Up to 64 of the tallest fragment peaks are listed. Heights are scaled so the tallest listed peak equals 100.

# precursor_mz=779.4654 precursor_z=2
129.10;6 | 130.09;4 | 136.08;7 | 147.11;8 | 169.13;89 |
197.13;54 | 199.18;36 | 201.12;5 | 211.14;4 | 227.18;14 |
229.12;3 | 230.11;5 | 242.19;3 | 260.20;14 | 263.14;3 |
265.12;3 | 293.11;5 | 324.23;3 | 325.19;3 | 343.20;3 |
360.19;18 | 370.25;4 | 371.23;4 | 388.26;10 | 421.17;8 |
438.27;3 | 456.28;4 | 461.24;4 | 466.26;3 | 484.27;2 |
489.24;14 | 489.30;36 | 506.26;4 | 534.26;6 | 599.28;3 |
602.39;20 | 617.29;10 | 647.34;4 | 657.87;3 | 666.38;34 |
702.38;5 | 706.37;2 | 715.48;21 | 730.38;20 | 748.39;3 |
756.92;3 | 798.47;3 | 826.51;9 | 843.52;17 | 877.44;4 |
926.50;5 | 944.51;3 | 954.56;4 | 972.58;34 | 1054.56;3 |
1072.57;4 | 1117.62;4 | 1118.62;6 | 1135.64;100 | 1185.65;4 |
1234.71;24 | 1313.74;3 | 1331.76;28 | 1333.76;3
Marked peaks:
* 129.10 = y1-H2O
* 130.09 = y1-NH3
* 136.08 = imm. Y
* 147.11 = y1
* 169.13 = int PV-CO
* 197.13 = int PV
* 199.18 = a2
* 211.14 = int LP
* 227.18 = b2
* 230.11 = int TQ
* 242.19 = y2-H2O
* 260.20 = y2
* 263.14 = int VY
* 265.12 = int YE-CO
* 293.11 = int YE
* 324.23 = b3
* 325.19 = int LTQ-H2O
* 343.20 = int LTQ
* 360.19 = int PVY
* 370.25 = y3-H2O
* 371.23 = y3-NH3
* 388.26 = y3
* 421.17 = int YEQ
* 456.28 = int QLLT
* 484.27 = int EQLL
* 489.24 = int PVYE
* 489.30 = y4
* 534.26 = int YEQL
* 602.39 = y5
* 617.29 = int PVYEQ
* 657.87 = y11-NH3++
* 666.38 = y11++
* 715.48 = y6
* 730.38 = int PVYEQL
* 826.51 = y7-NH3
* 954.56 = y8-H2O
* 972.58 = y8
* 1117.62 = y9-H2O
* 1118.62 = y9-NH3
* 1135.64 = y9
* 1234.71 = y10
* 1313.74 = y11-H2O
* 1331.76 = y11
ID: LLPVYEQLLTQLK - 99%
Modifications: none
Chemical formula: C74H124N16O20
Monoisotopic mass: 1556.9178 Da
Precursor error: -1.0 ppm
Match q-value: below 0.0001
Protein: 5-methyltetrahydropteroyltriglutamate--homocysteine S-methyltransferase (FG10825.1, I1S241)
Residues: 187-199
Organism: Gibberella zeae
Order not fixed by the main ion series: E6-Q7

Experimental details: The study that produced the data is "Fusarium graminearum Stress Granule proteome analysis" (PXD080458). Organism(s): Fusarium graminearum. Conditions of this sample: extract: stress granule-enriched fraction. Digestion was done with trypsin. Instrument: Q Exactive.